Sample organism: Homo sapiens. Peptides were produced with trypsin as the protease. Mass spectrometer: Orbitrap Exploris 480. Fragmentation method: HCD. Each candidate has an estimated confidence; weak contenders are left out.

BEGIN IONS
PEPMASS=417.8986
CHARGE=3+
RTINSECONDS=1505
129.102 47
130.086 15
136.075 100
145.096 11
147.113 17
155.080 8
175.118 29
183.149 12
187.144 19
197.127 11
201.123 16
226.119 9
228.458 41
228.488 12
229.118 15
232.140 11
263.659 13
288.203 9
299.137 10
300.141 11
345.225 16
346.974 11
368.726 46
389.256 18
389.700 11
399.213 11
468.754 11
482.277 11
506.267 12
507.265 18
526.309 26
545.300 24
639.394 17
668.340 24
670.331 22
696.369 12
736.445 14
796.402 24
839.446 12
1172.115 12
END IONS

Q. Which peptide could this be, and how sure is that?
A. KDLVQGEHLGR
How sure: very high

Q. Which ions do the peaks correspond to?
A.
175.118: y1
226.119: b2-H2O
232.140: y2
345.225: y3
389.700: y7-H2O++
482.277: y4
668.340: y6
796.402: y7

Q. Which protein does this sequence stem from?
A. Tyrosine-protein kinase JAK1 (JAK1, P23458), residues 581 to 591.

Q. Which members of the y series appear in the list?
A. y1, y2, y3, y4, y6 and y7.